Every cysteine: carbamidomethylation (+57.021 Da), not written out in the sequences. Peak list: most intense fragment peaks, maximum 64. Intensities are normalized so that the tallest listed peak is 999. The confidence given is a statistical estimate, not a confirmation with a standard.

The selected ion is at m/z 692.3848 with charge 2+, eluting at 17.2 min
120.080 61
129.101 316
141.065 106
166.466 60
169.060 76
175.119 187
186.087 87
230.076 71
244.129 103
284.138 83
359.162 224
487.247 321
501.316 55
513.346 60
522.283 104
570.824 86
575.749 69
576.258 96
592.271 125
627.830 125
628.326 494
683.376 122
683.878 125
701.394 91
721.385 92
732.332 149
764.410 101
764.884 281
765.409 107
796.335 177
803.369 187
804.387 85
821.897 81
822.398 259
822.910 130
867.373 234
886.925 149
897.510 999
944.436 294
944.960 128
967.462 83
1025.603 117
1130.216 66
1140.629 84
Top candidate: KDDKPVAEVINR [0.99]
Mods: none
Calculated mass: 1382.7518 Da
Error: +2.4 ppm
Bonds covered: 7 of 11
From protein: LIM zinc-binding domain-containing protein (tag-273, A0A061AD47)
Precursor neutral mass: 1382.755 Da
Order not shown by the fragments: P5-V6, A7-E8, V9-N11
Peaks accounted for:
y1 175.119
y4 501.316
y6 701.394
y8 897.510
y9 1025.603
y10 1140.629
y10(2+) 570.824
y11(2+) 628.326
b2 244.129
b3 359.162
b4 487.247
b6 683.376
prec-17(2+) 683.878

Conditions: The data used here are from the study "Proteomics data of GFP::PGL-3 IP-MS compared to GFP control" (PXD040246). Organism of origin: Caenorhabditis elegans. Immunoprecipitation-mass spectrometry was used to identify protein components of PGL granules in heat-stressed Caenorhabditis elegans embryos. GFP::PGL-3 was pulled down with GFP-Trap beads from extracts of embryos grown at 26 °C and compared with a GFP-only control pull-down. Conditions of this sample: material: embryos; treatment: heat stress (26 °C); extract: GFP-Trap immunoprecipitation. Digest: trypsin. Fragmentation was carried out by HCD, with Orbitrap Exploris 480 as the instrument.